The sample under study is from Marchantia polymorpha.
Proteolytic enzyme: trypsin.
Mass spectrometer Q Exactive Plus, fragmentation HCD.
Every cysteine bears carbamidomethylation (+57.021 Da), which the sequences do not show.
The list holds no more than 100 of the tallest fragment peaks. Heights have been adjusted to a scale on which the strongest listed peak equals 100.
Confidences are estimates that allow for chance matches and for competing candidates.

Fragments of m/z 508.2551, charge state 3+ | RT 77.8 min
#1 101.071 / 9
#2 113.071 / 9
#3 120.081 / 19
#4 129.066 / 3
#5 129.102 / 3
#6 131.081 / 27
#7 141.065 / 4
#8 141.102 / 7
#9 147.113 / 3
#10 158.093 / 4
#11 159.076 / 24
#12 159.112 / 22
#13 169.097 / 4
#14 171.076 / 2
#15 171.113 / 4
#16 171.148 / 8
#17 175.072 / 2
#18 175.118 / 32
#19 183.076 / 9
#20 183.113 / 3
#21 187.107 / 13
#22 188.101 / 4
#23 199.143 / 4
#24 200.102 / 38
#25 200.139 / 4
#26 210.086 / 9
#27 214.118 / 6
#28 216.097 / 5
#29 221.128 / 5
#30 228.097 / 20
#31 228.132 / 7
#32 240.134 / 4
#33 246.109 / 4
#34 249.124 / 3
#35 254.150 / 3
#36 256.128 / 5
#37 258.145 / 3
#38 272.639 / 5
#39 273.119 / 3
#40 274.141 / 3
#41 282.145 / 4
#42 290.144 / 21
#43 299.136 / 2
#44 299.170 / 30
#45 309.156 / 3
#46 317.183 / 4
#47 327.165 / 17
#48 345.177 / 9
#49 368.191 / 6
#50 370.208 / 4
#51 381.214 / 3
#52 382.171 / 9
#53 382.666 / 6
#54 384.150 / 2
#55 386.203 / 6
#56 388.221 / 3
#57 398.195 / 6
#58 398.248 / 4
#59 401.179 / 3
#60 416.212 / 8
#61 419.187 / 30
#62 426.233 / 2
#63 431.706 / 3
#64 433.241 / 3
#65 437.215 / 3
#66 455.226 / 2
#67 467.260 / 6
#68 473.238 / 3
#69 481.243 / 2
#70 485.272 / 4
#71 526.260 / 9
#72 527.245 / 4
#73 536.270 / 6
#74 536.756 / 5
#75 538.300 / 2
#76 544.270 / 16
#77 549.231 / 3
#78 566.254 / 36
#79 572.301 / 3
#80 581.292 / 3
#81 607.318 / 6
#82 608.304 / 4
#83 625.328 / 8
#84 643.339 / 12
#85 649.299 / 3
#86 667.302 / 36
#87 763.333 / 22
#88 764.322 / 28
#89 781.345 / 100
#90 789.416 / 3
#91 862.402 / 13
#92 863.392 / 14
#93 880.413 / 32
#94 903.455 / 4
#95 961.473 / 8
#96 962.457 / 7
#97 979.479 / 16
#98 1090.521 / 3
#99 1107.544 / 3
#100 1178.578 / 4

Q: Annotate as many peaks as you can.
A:
y6	781.345
int AQ	200.102
y4	566.254
y5	667.302
y7	880.413
y1	175.118
int VAQ	299.170
y3	419.187
y6-NH3	764.322
a2	131.081
b2	159.076
y6-H2O	763.333
int SV-CO	159.112
y2	290.144
b3-H2O	228.097
Imm-F	120.081
b4-H2O	327.165
y8	979.479
b6	544.270
y7-NH3	863.392
y7-H2O	862.402
int SV	187.107
b7	643.339
b4	345.177
y6-H2O++	382.171
Imm-Q	101.071
b6-H2O	526.260
b7-H2O	625.328
b5	416.212
int VV-CO	171.148
y8-H2O	961.473
y8-NH3	962.457
int QV	228.132
y6-NH3++	382.666
int SVAQ	386.203
int VN	214.118
int SSV-H2O	256.128
int NT	216.097
int TF-CO	221.128
int QV-CO	200.139
int VA	171.113
int SVA-H2O	240.134
b6-NH3	527.245
int NT-CO	188.101
int VV	199.143
b3	246.109
a4	317.183
y10	1178.578
int SV-H2O	169.097
b2-H2O	141.065
y1-NH3	158.093
y2-NH3	273.119
y3-H2O	401.179
int SSV	274.141
y9-NH3	1090.521
int TF	249.124
int SVA	258.145
y4-NH3	549.231
y7-H2O++	431.706
y9	1107.544
y8-H2O++	481.243
int SS	175.072

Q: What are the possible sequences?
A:
1) ASSVAQVVNTFEDR - 99%

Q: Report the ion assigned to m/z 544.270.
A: mz=544.270; ion=b6; description=the first 6 residues (ASSVAQ), charge 1+